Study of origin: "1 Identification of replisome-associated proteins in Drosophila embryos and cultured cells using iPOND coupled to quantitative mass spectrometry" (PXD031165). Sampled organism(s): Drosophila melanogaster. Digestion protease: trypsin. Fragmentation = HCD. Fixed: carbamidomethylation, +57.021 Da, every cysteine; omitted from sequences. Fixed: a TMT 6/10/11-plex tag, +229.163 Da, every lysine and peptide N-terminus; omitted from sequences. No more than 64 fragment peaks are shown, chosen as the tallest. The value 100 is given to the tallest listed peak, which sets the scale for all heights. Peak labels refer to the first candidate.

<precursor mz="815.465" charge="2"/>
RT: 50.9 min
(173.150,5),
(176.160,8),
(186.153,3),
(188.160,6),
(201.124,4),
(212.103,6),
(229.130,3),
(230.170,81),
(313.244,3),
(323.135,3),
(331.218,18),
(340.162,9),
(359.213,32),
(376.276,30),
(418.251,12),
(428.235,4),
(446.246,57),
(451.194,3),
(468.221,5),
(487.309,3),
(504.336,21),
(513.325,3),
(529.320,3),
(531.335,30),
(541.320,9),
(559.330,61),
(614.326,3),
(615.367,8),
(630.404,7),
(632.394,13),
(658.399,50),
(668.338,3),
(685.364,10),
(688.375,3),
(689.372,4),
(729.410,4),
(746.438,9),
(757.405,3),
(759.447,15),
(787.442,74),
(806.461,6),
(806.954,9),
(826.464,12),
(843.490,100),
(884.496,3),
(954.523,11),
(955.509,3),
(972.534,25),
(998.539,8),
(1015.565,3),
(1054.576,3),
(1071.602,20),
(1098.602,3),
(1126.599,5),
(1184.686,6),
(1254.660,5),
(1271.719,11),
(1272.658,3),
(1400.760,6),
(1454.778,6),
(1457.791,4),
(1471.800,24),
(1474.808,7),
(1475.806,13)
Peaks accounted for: 376.276 y1+ +K; 504.336 y2+ +Q; 632.394 y3+ +Q; 746.438 y4+ +N; 843.490 y5+ +P; 972.534 y6+ +E; 1071.602 y7+ +V; 1184.686 y8+ +I; 1271.719 y9+ +S; 359.213 b1+ +E; 446.246 b2+ +S; 559.330 b3+ +I; 658.399 b4+ +V; 787.442 b5+ +E; 884.496 b6+ +P; 998.539 b7+ +N; 1126.599 b8+ +Q; 1254.660 b9+ +Q; 487.309 y2-NH3+; 615.367 y3-NH3+; 729.410 y4-NH3+; 826.464 y5-NH3+; 954.523 y6-H2O+; 955.509 y6-NH3+; 1054.576 y7-NH3+; 428.235 b2-H2O+; 541.320 b3-H2O+; 331.218 a1+; 418.251 a2+; 531.335 a3+; 630.404 a4+; 759.447 a5+; 1098.602 a8+; 806.461 precursor-H2O++; 806.954 precursor-NH3++; 201.124 internal-SI; 212.103 internal-PN; 340.162 internal-PNQ; 468.221 internal-PNQQ; 230.170 whole tag
Sequences that fit:
  ESIVEPNQQK (firm, 99%)
PTMs: only the fixed ones
Calculated monoisotopic mass: 1628.9139 Da
Explained intensity: 86%
Cleavages seen: 9 of 9
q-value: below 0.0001
Order not fixed by the main ion series: none